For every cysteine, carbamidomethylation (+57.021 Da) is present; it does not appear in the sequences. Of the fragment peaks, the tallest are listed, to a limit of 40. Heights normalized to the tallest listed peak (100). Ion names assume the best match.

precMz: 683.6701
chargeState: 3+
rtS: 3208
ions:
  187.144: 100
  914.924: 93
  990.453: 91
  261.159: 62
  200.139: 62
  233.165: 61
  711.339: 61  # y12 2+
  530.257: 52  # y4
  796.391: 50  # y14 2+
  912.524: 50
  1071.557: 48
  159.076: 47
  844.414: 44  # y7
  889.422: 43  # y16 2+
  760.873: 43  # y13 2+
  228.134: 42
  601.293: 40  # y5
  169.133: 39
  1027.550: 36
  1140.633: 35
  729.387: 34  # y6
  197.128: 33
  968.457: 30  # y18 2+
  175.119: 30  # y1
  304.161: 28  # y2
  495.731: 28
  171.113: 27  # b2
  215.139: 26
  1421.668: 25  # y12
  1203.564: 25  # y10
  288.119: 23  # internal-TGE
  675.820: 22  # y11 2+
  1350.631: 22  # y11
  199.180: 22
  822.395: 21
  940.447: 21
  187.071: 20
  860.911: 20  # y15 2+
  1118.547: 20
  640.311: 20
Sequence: LGTGEAVAFDMIDKAPEER
Chance of being right: 0.99
Could also be: none close
Modifications: none | Chemical formula: C88H141N23O31S | Cleavages seen: 15 of 18 | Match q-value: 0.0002 | Observed mass: 2047.988 Da

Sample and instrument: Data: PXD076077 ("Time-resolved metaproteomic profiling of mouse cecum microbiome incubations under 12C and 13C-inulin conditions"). Proteins were cut into peptides with trypsin. Run on Orbitrap Fusion, fragmented with HCD.